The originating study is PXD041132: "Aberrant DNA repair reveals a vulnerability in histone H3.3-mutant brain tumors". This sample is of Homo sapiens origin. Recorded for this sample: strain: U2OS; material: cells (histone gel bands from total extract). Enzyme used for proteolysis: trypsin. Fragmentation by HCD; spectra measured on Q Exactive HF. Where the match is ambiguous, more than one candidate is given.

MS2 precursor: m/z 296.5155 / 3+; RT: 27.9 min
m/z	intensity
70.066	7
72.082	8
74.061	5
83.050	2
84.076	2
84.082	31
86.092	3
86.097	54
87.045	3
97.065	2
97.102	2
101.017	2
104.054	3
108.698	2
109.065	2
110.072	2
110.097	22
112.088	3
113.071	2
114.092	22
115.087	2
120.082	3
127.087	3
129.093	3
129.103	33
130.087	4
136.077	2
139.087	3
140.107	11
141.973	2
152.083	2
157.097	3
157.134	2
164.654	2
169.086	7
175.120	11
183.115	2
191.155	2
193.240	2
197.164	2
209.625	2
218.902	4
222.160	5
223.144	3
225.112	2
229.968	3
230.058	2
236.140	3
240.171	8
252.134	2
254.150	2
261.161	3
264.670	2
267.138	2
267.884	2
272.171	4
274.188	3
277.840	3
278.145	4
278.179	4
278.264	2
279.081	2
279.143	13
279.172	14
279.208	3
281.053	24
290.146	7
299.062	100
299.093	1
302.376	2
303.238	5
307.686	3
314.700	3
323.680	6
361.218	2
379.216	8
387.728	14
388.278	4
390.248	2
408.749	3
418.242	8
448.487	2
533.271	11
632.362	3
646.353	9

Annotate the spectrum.
175.12 = y(1) | 290.15 = y(2) | 418.24 = y(3) | 209.63 = y(3)++ | 533.27 = y(4) | 267.14 = y(4)++ | 646.35 = y(5) | 323.68 = y(5)++ | 387.73 = y(6)++ | 379.22 = y(6)-NH3++ | 84.08 = K-NH3 immonium | 86.10 = L/I immonium | 112.09 = R-NH3 immonium

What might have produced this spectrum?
{"LKLDKDR": "almost certain"}

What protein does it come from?
Ribosomal protein uL24-like (RPL26L1, Q9UNX3), residues 109 to 115 (other genes whose proteins hold it: 1).

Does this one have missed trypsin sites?
The sequence shows 2: after K2 and K5.

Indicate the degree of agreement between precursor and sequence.
Theoretical m/z = 296.5151, thus error = +1.2 ppm.

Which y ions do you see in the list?
y1, y2, y3, y4, y5 and y6.